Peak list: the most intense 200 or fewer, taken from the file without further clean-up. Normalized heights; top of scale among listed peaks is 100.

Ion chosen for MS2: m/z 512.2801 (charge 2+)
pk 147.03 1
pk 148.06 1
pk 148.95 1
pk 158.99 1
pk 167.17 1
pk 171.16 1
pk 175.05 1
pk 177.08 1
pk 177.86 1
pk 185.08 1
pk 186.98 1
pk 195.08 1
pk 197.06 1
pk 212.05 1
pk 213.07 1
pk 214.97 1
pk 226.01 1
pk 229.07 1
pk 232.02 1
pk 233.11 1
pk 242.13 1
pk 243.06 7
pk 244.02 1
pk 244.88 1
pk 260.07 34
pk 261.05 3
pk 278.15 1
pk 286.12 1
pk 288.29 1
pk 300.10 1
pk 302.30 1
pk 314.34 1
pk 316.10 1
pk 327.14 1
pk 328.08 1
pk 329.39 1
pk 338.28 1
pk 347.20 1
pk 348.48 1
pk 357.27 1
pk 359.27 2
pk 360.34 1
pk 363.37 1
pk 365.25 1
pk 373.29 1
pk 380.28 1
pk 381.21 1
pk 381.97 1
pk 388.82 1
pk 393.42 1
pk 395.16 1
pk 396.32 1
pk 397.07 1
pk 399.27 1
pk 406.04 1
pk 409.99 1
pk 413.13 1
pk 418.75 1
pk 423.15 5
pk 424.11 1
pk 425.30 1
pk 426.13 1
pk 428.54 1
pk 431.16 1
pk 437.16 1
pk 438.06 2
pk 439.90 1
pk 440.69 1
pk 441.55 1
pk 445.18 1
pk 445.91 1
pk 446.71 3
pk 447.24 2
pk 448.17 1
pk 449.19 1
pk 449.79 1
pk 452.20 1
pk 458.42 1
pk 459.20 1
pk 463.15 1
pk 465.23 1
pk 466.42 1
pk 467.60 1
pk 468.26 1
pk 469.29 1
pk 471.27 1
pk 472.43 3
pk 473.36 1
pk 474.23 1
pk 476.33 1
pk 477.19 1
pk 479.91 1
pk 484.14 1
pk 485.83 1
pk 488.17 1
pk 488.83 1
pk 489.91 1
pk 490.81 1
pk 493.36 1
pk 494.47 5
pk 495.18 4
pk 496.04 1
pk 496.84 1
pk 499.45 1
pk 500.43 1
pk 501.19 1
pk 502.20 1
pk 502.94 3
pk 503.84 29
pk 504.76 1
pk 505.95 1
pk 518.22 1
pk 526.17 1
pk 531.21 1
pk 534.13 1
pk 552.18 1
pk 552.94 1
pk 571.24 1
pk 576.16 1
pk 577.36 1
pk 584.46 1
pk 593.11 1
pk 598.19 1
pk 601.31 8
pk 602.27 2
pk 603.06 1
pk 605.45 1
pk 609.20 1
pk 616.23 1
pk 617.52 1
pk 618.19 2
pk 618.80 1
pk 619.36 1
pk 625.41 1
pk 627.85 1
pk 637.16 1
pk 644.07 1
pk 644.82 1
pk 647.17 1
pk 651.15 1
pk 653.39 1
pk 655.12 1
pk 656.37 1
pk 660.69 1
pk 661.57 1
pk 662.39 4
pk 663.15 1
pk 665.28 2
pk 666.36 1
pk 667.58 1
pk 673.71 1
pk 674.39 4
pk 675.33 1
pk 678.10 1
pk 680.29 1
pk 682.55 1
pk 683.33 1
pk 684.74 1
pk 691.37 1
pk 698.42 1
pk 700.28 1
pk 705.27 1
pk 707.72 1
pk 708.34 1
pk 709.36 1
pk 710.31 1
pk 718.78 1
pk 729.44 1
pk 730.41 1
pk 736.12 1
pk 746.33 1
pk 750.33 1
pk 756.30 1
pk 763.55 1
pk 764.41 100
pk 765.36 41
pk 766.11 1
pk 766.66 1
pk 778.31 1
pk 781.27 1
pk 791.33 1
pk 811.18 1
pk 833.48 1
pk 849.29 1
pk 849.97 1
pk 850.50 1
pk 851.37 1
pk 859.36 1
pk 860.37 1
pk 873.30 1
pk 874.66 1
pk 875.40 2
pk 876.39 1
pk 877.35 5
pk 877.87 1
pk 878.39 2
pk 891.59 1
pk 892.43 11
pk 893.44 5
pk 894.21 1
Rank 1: MQYEIVIK (confidence 99%)
Mass error: -1.4 ppm
Protein: Inter-alpha-trypsin inhibitor heavy chain H1 (ITIH1, P19827)
Position in protein: 173-180
Neutral mass: 1022.546 Da
Cleavage: one end was not made by the enzyme
Labelled peaks:
243.06	b2-NH3
260.07	b2 or y2
359.27	y3
360.34	y3 isotope
423.15	b3
424.11	b3 isotope
446.71	y7^2
472.43	y4
473.36	y4 isotope
601.31	y5
602.27	y5 isotope
764.41	y6
765.36	y6 isotope
877.35	b7
892.43	y7
893.44	y7 isotope

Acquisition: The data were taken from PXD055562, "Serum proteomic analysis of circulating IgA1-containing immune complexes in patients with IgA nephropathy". Derived from Homo sapiens. Conditions of this sample: material: blood serum; extract: monomeric IgA1 fraction. Proteolysis: trypsin. The measurements were made on LTQ Orbitrap Velos. Low-resolution MS/MS; allow 0.5 m/z on fragment masses.